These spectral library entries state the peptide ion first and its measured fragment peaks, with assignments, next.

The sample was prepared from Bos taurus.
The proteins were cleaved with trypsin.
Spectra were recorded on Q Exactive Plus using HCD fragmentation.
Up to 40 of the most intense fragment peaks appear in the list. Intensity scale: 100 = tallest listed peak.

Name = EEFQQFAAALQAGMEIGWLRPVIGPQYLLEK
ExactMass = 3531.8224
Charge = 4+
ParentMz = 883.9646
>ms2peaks
120.081; 48 = imm F / 129.102; 12 = y1-H2O / 159.092; 21 = imm W / 200.103; 14 = internal QA / 242.150; 31 = internal LQ
257.124; 12 = internal QQ / 258.145; 14 = y2-H2O / 259.091; 18 = b2 / 276.131; 25 / 295.140; 12
313.187; 16 = internal ALQ / 387.166; 16 = internal EFQ-H2O / 388.153; 14 = b3-H2O / 389.239; 16 = y3 / 404.193; 13 = internal FQQ
405.175; 16 = internal EFQ / 440.694; 21 / 476.216; 27 / 502.324; 11 = y4 / 511.731; 17
644.270; 13 = b5-H2O / 662.279; 11 = b5 / 791.338; 14 = b6-H2O / 856.501; 14 = y14²⁺ / 857.000; 24 = y14²⁺+i
862.366; 16 = b7-H2O / 880.383; 17 = b7 / 933.410; 12 = b8-H2O / 941.554; 40 = y16²⁺ / 947.519; 14 = y8
951.418; 29 = b8 / 1006.077; 28 = y17²⁺ / 1022.459; 48 = b9 / 1071.584; 20 = y18²⁺ / 1072.102; 19
1100.105; 100 = y19²⁺ / 1135.619; 72 = y20²⁺ / 1191.143; 25 = y21-NH3²⁺ / 1199.659; 20 = y21²⁺ / 1256.715; 33 = y11
Estimated probability: 99%

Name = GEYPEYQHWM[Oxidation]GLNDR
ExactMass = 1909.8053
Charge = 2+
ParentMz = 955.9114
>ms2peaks
136.076; 100 = imm Y / 175.119; 46 = y1 / 187.071; 17 = b2 / 199.108; 12 = internal PE-CO / 227.103; 39 = internal PE
350.134; 16 = b3 / 390.166; 29 = internal EYP / 404.189; 16 = y3 / 407.192; 9 / 518.223; 17 = internal PEYQ
522.737; 10 = y8²⁺ / 574.295; 35 = y5 / 576.229; 9 = b5 / 636.300; 11 = y10-CH4SO²⁺ / 655.284; 12 = internal PEYQH
657.331; 33 = y6-CH4SO / 668.299; 17 = y10²⁺ / 721.330; 20 = y6 / 739.295; 10 = b6 / 740.835; 9
749.347; 82 = y12-CH4SO²⁺ / 772.835; 11 = y12-NH3²⁺ / 781.347; 96 = y12²⁺ / 830.879; 32 = y13-CH4SO²⁺ / 841.364; 8 = internal PEYQHW
843.411; 39 = y7-CH4SO / 862.879; 28 = y13²⁺ / 907.409; 38 = y7 / 915.403; 8 / 923.912; 61 = p-CH4SO²⁺
980.470; 41 = y8-CH4SO / 1004.412; 16 = b8 / 1044.468; 40 = y8 / 1108.528; 21 = y9-CH4SO / 1172.525; 20 = y9
1190.491; 11 = b9 / 1271.593; 14 = y10-CH4SO / 1335.587; 13 = y10 / 1497.686; 28 = y12-CH4SO / 1561.686; 22 = y12
Estimated probability: 99%

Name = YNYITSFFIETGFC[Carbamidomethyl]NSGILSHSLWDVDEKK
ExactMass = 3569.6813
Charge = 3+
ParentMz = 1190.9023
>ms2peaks
120.081; 6 = imm F / 129.102; 9 = y1-H2O / 136.076; 45 = imm Y / 233.091; 10 / 249.160; 9
250.119; 8 = a2 / 250.179; 9 / 261.088; 9 = b2-NH3 / 275.208; 11 = y2 / 278.114; 100 = b2
386.239; 6 = y3-H2O / 391.197; 5 = internal NYI / 396.155; 7 / 404.251; 12 = y3 / 413.182; 5 = a3
441.177; 57 = b3 / 509.241; 6 / 519.278; 9 = y4 / 554.261; 7 = b4 / 618.346; 15 = y5
733.383; 9 / 919.443; 9 = y7 / 994.476; 5 = y17²⁺ / 1032.538; 5 = y8 / 1096.525; 8 = y19²⁺
1119.567; 9 = y9 / 1147.049; 10 = y20²⁺ / 1202.566; 6 = y21-H2O²⁺ / 1211.575; 19 = y21²⁺ / 1256.619; 5 = y10
1268.111; 12 = y22²⁺ / 1341.659; 16 = y23²⁺ / 1415.168; 8 = y24²⁺ / 1456.741; 8 = y12 / 1458.713; 13 = y25²⁺
1500.233; 4 / 1500.712; 6 = y26-NH3²⁺ / 1509.225; 23 = y26²⁺ / 1565.767; 7 = y27²⁺ / 1647.805; 6
Estimated probability: 99%

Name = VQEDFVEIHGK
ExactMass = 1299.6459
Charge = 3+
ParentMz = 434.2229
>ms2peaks
120.081; 100 = imm F / 129.102; 79 = y1-H2O / 130.086; 57 = y1-NH3 / 136.076; 26 / 147.113; 58 = y1
157.097; 59 / 181.109; 22 / 185.092; 32 / 195.089; 19 / 204.134; 28 = y2
207.113; 40 / 209.103; 57 / 221.116; 16 / 228.134; 20 = b2 / 235.109; 28
240.134; 20 / 258.109; 21 / 258.145; 40 / 276.155; 25 / 285.135; 44
325.163; 31 / 341.193; 57 = y3 / 354.156; 39 / 372.167; 60 / 381.182; 34
387.186; 21 / 443.204; 28 / 454.277; 29 = y4 / 485.231; 80 / 486.218; 17
558.765; 33 / 565.310; 16 = y5-H2O / 567.278; 17 / 583.321; 55 = y5 / 593.279; 19
602.282; 99 / 624.299; 84 / 682.388; 31 = y6 / 761.358; 74 / 832.395; 70
Estimated probability: 99%

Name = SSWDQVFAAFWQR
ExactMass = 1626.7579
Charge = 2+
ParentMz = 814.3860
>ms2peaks
120.081; 29 = imm F / 129.102; 18 / 130.065; 22 / 132.081; 7 / 136.076; 23
147.077; 4 = a2 / 147.112; 4 / 159.092; 99 = imm W / 169.097; 5 / 170.061; 4
175.119; 17 = y1 / 182.061; 4 / 187.087; 9 / 201.123; 6 / 223.106; 3
244.092; 16 = internal DQ / 274.118; 5 = internal SW / 285.083; 3 / 288.907; 3 / 302.113; 17 = internal WD
303.177; 15 = y2 / 343.136; 6 = b3-H2O / 426.200; 4 / 430.174; 9 = internal WDQ / 476.175; 7 = b4
489.256; 23 = y3 / 493.206; 4 / 541.297; 5 / 546.776; 5 / 561.508; 4
636.326; 30 = y4 / 675.084; 6 / 685.296; 5 = b6-H2O / 707.360; 41 = y5 / 716.377; 7
778.400; 46 = y6 / 925.466; 100 = y7 / 1024.537; 47 = y8 / 1152.593; 19 = y9 / 1267.614; 29 = y10
Estimated probability: 99%